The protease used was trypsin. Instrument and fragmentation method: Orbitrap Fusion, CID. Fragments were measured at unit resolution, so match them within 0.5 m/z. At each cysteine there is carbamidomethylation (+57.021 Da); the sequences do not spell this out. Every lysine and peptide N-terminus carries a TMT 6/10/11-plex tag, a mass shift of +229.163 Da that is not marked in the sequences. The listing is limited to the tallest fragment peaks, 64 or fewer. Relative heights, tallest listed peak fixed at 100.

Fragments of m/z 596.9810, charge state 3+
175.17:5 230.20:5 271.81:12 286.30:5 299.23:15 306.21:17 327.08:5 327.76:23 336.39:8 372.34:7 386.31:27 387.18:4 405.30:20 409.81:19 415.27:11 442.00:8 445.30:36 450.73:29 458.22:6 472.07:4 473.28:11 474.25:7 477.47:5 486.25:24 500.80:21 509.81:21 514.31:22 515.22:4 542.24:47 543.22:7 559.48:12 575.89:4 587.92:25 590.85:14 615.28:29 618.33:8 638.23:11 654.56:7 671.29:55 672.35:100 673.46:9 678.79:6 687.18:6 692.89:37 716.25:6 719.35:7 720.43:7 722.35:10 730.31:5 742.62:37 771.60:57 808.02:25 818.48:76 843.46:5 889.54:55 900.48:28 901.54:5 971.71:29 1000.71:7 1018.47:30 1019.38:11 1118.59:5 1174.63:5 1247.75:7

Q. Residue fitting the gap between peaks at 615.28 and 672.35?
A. The residue matching the gap of 57.07 is glycine (G), residue mass 57.02.

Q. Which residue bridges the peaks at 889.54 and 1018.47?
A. Here the gap is 128.93, a match for glutamate (E) with its residue mass of 129.04.

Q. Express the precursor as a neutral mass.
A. With 1.00728 as the proton mass, (m/z − 1.00728) × 3 = 1787.921 Da.

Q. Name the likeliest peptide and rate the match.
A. ANVTGVEAFEHVMR
Chance of being right: 0.99

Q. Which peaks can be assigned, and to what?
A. 175.17 [y1]; 271.81 [y4++]; 306.21 [y2]; 336.39 [y5++]; 386.31 [b6++ or y10-H2O+++]; 405.30 [y3]; 409.81 [y6++]; 415.27 [b2]; 445.30 [y7++]; 450.73 [b7++]; 477.47 [b8-H2O++]; 486.25 [b8++ or a3]; 500.80 [y8-H2O++]; 509.81 [y8++]; 514.31 [b3]; 515.22 [b3 iso1]; 542.24 [y4]; 543.22 [y4 iso1]; 559.48 [y9++]; 587.92 [y10++]; 615.28 [b4]; 638.23 [y11++]; 671.29 [y5]; 672.35 [b5]; 673.46 [b5 iso1]; 678.79 [y12-H2O++]; 692.89 [b11++]; 742.62 [b12++]; 771.60 [b6]; 808.02 [b13++]; 818.48 [y6]; 889.54 [y7]; 900.48 [b7]; 901.54 [b7 iso1]; 971.71 [b8]; 1018.47 [y8]; 1019.38 [y8 iso1]; 1118.59 [b9]; 1174.63 [y10]; 1247.75 [b10]

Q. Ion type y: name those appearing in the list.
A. y1, y2, y3, y4, y5, y6, y7, y8, y9, y10 and y11.

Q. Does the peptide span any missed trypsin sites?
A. It has none.

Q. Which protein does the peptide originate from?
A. Narbonolide/10-deoxymethynolide synthase PikA1 (PAPYR_8948, A0ABQ8U9J5), residues 11451 to 11464.

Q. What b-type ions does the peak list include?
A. b2, b3, b4, b5, b6, b7, b8, b9, b10, b11, b12 and b13.